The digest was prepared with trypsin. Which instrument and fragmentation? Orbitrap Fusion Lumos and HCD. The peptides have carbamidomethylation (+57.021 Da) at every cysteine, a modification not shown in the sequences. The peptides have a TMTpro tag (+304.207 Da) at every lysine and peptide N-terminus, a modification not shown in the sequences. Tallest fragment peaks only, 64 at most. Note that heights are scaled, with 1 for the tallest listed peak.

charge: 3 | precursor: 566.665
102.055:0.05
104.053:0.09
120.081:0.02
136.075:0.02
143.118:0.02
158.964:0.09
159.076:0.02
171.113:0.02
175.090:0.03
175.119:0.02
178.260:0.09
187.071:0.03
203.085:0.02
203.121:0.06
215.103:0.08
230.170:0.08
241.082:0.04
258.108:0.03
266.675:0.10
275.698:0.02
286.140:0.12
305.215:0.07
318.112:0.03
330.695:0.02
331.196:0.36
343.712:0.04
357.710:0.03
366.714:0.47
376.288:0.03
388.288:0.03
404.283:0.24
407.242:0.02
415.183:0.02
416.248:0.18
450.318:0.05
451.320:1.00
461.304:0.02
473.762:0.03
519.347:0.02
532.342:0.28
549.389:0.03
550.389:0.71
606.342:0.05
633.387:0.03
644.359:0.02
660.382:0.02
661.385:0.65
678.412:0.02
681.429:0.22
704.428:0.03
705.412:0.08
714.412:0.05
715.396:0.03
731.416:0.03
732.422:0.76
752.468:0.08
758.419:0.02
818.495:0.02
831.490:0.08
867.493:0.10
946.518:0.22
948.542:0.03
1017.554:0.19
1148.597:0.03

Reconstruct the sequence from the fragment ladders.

Given a precursor m/z of 566.665 and a charge of 3+, the neutral mass equals 1696.973 Da.

y ladder, read from the C-terminal end, beginning with water plus a proton (19.018):
y1 451.320: +432.302 = K(+304.21)
y2 550.389: +99.069 = V
y3 681.429: +131.040 = M
y4 752.468: +71.039 = A
y5 867.493: +115.025 = D
Interval from the last y ion to the full peptide (MH+): 830.49 = a gap of unknown composition

Series: b; read from: N-terminus; start: a proton (1.007):
b1 404.283: +403.276 = V with the terminal +304.21
b2 532.342: +128.059 = Q
b3 661.385: +129.043 = E
b4 732.422: +71.037 = A
b5 831.490: +99.068 = V
b6 946.518: +115.028 = D
b7 1017.554: +71.036 = A
b8 1148.597: +131.043 = M
Step from the final b ion to the whole peptide (MH+ - H2O): 531.37 = a gap that may be K(+304.21) + V (this step gives no order)

Result: VQEAVDAMVK, 1696.968 Da (calculated).

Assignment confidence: 99%
Fragment annotation: {"y1": 451.320, "b4": 732.422, "y2": 550.389, "b3": 661.385, "b2": 532.342, "b1": 404.283, "y3": 681.429, "b6": 946.518, "b7": 1017.554, "AVD internal": 286.140, "y5": 867.493, "M immonium": 104.053, "VD internal": 215.103, "b5": 831.490, "y4": 752.468, "tag ion": 305.215, "b4-H2O": 714.412, "E immonium": 102.055, "b4-NH3": 715.396, "a4": 704.428, "AM-CO internal": 175.090, "b8": 1148.597, "DAM internal": 318.112, "a1": 376.288, "QE internal": 258.108, "a3": 633.387, "DA internal": 187.071, "EAVD internal": 415.183, "AV-CO internal": 143.118, "AM internal": 203.085, "AV internal": 171.113, "DA-CO internal": 159.076, "y2²⁺": 275.698, "b3-NH3": 644.359}